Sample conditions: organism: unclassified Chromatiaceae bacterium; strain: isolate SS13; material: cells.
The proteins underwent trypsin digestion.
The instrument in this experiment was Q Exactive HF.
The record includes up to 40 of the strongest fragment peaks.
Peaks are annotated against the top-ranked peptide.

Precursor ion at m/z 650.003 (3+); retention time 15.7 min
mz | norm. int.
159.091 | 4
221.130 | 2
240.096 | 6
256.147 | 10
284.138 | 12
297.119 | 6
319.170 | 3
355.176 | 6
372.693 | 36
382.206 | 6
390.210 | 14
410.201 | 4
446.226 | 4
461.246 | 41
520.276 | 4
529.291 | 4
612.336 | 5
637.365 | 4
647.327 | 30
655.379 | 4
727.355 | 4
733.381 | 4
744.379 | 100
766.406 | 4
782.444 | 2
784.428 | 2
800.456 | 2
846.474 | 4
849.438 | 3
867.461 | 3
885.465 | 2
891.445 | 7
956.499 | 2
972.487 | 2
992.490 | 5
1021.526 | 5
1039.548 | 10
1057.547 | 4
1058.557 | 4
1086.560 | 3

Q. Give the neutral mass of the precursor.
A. Neutral mass = 3 × (m/z − 1.00728) = 1946.987 Da.

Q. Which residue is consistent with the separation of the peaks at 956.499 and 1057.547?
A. The gap comes to 101.048. The residue that fits is threonine (T), residue mass 101.048.

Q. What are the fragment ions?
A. 319.170 = y3 +SGR, 390.210 = y4 +A, 461.246 = y5 +A, 647.327 = y6 +W, 744.379 = y7 +P, 372.693 = y7^2, 891.445 = y8 +F, 446.226 = y8^2, 992.490 = y9 +T, 655.379 = b6, 784.428 = b7 +E, 885.465 = b8 +T, 956.499 = b9 +A, 1057.547 = b10 +T, 727.355 = y7-NH3, 240.096 = b2-H2O, 297.119 = b3-H2O, 410.201 = b4-H2O, 637.365 = b6-H2O, 766.406 = b7-H2O, 867.461 = b8-H2O, 1039.548 = b10-H2O, 520.276 = b10-H2O^2, 284.138 = internal PW, 355.176 = internal PWA, 159.091 = imm. W, 1058.557 = b10 M+1

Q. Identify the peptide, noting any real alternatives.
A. EQGLKVETATFPWAASGR
P(correct): 0.99

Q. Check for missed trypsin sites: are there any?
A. The missed-cleavage count is 1, with no cut after K5.

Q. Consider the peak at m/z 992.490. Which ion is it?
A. m/z 992.490 represents y9, namely the last 9 residues (TFPWAASGR), charge 1+.

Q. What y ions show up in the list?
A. y3, y4, y5, y6, y7, y8 and y9.

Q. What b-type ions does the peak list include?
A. b6, b7, b8, b9 and b10.